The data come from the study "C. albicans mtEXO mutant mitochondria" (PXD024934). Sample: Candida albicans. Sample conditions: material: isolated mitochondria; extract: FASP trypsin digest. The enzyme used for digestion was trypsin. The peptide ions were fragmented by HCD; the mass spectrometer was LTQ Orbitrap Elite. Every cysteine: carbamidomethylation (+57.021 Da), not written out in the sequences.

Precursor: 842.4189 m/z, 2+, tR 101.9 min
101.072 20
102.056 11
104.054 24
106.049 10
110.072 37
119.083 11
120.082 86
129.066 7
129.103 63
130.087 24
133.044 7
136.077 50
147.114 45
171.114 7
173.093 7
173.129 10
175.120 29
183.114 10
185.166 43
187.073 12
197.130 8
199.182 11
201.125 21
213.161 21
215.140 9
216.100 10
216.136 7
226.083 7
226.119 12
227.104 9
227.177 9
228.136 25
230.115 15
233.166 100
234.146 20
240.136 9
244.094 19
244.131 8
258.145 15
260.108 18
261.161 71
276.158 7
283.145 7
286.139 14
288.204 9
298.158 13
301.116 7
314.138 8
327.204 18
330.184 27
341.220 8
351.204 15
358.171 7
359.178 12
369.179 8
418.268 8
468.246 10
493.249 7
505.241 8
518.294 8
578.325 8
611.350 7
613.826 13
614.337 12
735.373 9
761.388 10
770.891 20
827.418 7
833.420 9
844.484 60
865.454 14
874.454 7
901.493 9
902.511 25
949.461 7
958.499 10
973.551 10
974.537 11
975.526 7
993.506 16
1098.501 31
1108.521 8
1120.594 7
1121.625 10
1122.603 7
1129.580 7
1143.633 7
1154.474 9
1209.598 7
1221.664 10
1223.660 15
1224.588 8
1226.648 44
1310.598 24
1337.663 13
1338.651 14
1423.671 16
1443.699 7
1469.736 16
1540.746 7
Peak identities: 147.114 -> y1, 234.146 -> y2, 418.268 -> y4, 865.454 -> y8, 993.506 -> y10, 1108.521 -> y11, 1310.598 -> y13, 1423.671 -> y14, 261.161 -> b2, 129.103 -> y1-H2O, 130.087 -> y1-NH3, 216.136 -> y2-H2O, 233.166 -> a2, 833.420 -> precursor-H2O 2+, 244.094 -> internal DGA, 301.116 -> internal GEN, 102.056 -> imm. E, 120.082 -> imm. F
Peptide matches:
- FIISDDGAGENFAISK (secure)
Modifications: none
Molecular formula: C75H114N18O26
Cleavages seen: 8 of 15
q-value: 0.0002
Source protein: XPG-I domain-containing protein (CAALFM_C403290WA, A0A1D8PLT5)
Order not shown by the fragments: F1-I2, S4-D5, G7-A8, G9-F12, A13-I14